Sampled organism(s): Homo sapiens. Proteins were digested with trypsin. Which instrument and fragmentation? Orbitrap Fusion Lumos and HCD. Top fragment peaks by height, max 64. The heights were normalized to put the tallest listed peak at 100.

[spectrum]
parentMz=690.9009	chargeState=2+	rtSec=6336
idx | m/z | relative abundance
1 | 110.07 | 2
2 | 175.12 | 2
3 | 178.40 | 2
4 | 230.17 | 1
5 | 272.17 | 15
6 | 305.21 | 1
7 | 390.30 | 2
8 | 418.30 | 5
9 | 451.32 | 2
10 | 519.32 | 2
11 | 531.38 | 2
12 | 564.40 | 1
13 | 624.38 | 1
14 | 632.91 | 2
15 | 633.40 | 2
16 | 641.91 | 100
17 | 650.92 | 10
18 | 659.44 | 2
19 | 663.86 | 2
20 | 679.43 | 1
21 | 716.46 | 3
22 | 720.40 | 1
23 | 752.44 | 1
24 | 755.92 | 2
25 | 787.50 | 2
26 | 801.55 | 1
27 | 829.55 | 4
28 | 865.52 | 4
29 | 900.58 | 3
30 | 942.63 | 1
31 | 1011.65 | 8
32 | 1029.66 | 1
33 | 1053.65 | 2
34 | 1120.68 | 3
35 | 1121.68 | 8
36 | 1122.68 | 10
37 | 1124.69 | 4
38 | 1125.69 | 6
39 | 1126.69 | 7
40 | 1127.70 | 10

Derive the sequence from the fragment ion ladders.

For the precursor at m/z 690.9009 in charge state 2+, the neutral mass is 1379.787 Da.

b ladder as read from the N-terminus, with a proton (1.007) as the base:
b1 418.30: +417.29 = L/I with the terminal +304.21
b2 531.38: +113.08 = L/I
b3 659.44: +128.06 = Q
b4 716.46: +57.02 = G
b5 829.55: +113.09 = L/I
b6 942.63: +113.08 = L/I
The whole peptide (MH+ - H2O) lies 420.15 above the last b ion, matching a gap of unknown composition

These steps get as far as (tmtpro)-LLQGLL<gap 420.15>, leaving the gaps open. Mass does not tell L from I, so L stands for either.

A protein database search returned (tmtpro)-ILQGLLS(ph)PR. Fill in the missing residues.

The gap of 420.15 is S(ph)PR, calculated 420.152.
Its calculated mass is 1379.786 Da, and the precursor gives 1379.787.

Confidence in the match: secure
Fragment matches:
* 175.12 = y(1)
* 272.17 = y(2)
* 418.30 = b(1)
* 531.38 = b(2)
* 659.44 = b(3)
* 716.46 = b(4)
* 829.55 = b(5)
* 942.63 = b(6)
* 624.38 = y(6)-H3PO4
* 752.44 = y(7)-H3PO4
* 865.52 = y(8)-H3PO4
* 1011.65 = b(7)-H3PO4
* 390.30 = a(1)
* 801.55 = a(5)
* 641.91 = precursor-H3PO4^2
* 305.21 = intact tag